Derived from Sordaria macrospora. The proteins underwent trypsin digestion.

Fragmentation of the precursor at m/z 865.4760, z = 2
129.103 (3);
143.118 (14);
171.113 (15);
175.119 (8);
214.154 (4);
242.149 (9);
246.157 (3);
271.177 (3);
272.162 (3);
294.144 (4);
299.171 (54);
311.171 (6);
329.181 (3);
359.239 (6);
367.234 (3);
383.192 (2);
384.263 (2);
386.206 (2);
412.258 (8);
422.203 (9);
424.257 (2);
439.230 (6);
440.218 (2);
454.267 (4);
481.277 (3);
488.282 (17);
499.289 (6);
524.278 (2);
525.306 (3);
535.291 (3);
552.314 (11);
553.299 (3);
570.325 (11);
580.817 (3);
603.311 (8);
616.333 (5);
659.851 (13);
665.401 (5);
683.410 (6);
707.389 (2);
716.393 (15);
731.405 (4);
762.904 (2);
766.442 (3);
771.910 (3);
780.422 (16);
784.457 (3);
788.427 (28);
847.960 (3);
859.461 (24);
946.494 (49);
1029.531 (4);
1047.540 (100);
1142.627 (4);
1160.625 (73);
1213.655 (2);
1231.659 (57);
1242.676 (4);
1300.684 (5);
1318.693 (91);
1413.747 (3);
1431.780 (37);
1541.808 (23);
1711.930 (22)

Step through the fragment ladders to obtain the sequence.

Converting the precursor at m/z 865.4760 (2+) to neutral mass gives 1728.937 Da.

From the C-terminus, the y series, with water plus one proton (19.018) as its origin:
y1 175.119: +156.101 = R
y2 246.157: +71.038 = A
y3 359.239: +113.082 = L/I
y4 488.282: +129.043 = E
y5 603.311: +115.029 = D
y6 731.405: +128.094 = K
y7 788.427: +57.022 = G
y8 859.461: +71.034 = A
y9 946.494: +87.033 = S
y10 1047.540: +101.046 = T
y11 1160.625: +113.085 = L/I
y12 1231.659: +71.034 = A
y13 1318.693: +87.034 = S
y14 1431.780: +113.087 = L/I
Between the last y ion and the whole peptide (MH+): 298.16 = an unread stretch

We read the b series from the N-terminus, starting from a proton (1.007):
b2 171.113: +170.106 = maybe A + V, or G + L/I; order not shown
b3 299.171: +128.058 = Q
b4 412.258: +113.087 = L/I
b5 499.289: +87.031 = S
b6 570.325: +71.036 = A
b7 683.410: +113.085 = L/I
b8 784.457: +101.047 = T
b 1242.676: +458.219 = an unread stretch

Result: [gap 170.106]QLSALTSAGKDELAR, incomplete where a mass is shown. L is written for L/I.

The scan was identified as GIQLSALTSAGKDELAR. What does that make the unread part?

170.106 = GI (calculated 170.106)
Whole peptide: calculated 1728.937 Da, measured 1728.937.

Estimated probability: 0.99
Annotated peaks: 1047.540 y10; 1318.693 y13; 1160.625 y11; 1231.659 y12; 299.171 b3; 946.494 y9; 1431.780 y14; 788.427 y7; 859.461 y8; 488.282 y4; 780.422 y15(2+); 171.113 b2; 716.393 y14(2+); 143.118 a2; 659.851 y13(2+); 570.325 b6; 552.314 b6-18; 242.149 internal IQ; 412.258 b4; 175.119 y1; 603.311 y5; 311.171 internal QLS-18; 683.410 b7; 359.239 y3; 499.289 b5; 1300.684 y13-18; 665.401 b7-18; 616.333 y12(2+); 1029.531 y10-18; 214.154 internal IQ-28; 1242.676 b13; 1142.627 y11-18; 731.405 y6; 329.181 internal QLS; 553.299 b6-17; 580.817 y11(2+); 784.457 b8; 481.277 b5-18; 766.442 b8-18; 771.910 y15-17(2+); 272.162 internal LSA; 246.157 y2; 271.177 a3; 707.389 y14-18(2+); 524.278 y10(2+); 384.263 a4; 1213.655 y12-18